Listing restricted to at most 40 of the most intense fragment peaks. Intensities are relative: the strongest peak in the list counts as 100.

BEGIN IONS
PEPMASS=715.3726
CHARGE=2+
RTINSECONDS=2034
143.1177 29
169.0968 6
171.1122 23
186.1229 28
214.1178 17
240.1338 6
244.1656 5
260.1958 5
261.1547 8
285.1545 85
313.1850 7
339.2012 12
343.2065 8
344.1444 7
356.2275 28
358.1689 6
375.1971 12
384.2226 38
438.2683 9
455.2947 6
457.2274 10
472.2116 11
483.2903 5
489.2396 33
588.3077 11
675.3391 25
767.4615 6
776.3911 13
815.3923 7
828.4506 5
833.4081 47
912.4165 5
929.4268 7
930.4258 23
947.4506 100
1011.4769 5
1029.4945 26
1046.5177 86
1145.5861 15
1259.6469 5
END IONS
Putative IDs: {"GINVVNGTSVNNGGK": "99%"}
Modifications: none; Theoretical neutral mass: 1428.7321 Da; Error: -1.0 ppm; Matched intensity: 87%; Bond coverage: 11 of 14
Annotated peaks:
947.4506  y10
1046.5177  y11
285.1545  b3
833.4081  y9
384.2226  b4
489.2396  y5
143.1177  a2
186.1229  y2-H2O
356.2275  a4
1029.4945  y11-NH3
675.3391  y7
171.1122  b2
930.4258  y10-NH3
214.1178  internal NV
1145.5861  y12
776.3911  y8
375.1971  y4
472.2116  y5-NH3
588.3077  y6
261.1547  y3
815.3923  y9-H2O
313.1850  internal NVV
358.1689  y4-NH3
455.2947  a5
483.2903  b5

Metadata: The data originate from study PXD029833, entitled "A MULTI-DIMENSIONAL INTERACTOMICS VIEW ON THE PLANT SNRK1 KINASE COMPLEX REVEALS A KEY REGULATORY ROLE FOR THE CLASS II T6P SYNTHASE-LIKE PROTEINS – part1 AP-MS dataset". The analysed material came from Arabidopsis thaliana. The protease here was trypsin.